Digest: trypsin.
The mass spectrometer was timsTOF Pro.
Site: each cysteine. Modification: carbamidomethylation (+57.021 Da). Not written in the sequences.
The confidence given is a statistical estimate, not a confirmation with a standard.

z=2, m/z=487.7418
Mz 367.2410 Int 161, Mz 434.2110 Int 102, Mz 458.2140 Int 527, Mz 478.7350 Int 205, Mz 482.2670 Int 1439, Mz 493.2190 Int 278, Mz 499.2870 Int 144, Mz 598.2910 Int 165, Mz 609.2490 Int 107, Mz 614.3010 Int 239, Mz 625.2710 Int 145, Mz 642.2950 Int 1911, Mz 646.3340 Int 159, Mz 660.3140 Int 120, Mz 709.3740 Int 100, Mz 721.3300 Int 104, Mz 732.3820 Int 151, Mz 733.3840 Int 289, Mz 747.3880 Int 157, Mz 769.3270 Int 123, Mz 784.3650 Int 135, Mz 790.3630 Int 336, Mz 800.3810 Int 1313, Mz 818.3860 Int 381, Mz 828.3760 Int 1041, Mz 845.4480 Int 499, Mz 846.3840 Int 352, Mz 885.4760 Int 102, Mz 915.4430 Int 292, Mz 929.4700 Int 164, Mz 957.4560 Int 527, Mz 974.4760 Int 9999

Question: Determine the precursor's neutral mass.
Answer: Evaluating 2 × (m/z − 1.00728) gives 973.469 Da.

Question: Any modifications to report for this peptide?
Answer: No modifications to list.

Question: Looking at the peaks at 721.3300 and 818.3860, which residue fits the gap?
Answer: With a residue mass of 97.0528, proline (P) matches the gap of 97.0560.

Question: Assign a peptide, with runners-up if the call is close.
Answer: RPLDCWK - secure, 99%

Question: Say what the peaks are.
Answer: 974.4760 p+, 642.2950 b5+, 482.2670 b4+, 800.3810 y6-H2O+, 828.3760 b6+, 818.3860 y6+, 493.2190 y3+, 614.3010 a5+, 478.7350 p-H2O++, 367.2410 b3+, 625.2710 b5-NH3+, 721.3300 y5+